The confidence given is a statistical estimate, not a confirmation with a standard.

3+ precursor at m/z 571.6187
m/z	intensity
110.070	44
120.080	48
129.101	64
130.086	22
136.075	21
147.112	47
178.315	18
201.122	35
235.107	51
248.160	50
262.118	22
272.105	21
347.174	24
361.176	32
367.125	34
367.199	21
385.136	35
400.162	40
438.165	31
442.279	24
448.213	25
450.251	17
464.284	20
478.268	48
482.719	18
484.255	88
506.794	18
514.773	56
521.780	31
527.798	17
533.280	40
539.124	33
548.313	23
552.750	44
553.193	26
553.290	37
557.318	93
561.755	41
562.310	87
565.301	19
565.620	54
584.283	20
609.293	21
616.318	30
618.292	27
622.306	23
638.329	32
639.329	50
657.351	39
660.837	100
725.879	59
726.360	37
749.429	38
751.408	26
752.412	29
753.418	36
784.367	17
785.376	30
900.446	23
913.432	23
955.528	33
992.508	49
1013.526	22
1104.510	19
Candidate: DFHLAHGGEGTIMVTK
Confidence: firm, 99%
Modified residues: none
Monoisotopic mass: 1711.8352 Da
Mass error: -0.5 ppm
Intensity explained: 43%
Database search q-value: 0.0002
Observed mass: 1711.834 Da
Residues the ladder does not order: L4-A5, G7-E9, G10-T11, M13-V14
Explained peaks:
110.070	Imm-H
120.080	Imm-F
129.101	y_1-H2O
130.086	y_1-NH3
147.112	y_1
235.107	a_2
248.160	y_2
361.176	b_6(2+)
400.162	b_3
478.268	y_4
482.719	b_9(2+)
484.255	y_14(3+)
533.280	y_15(3+)
552.750	b_11-H2O(2+)
561.755	b_11(2+)
565.620	parent-H2O(3+)
584.283	b_5
609.293	b_12-H2O(2+)
618.292	b_12(2+)
657.351	y_13(2+)
725.879	y_14(2+)
749.429	y_7
992.508	y_10

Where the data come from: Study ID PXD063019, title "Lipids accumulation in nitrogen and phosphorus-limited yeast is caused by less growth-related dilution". Species in the dataset: Yarrowia lipolytica and Rhodotorula toruloides. Experimental condition: strain: IFO0880; material: cells; method: label-free data-dependent acquisition, Orbitrap Fusion Lumos. Protein digestion was performed with trypsin. Fragmentation | HCD.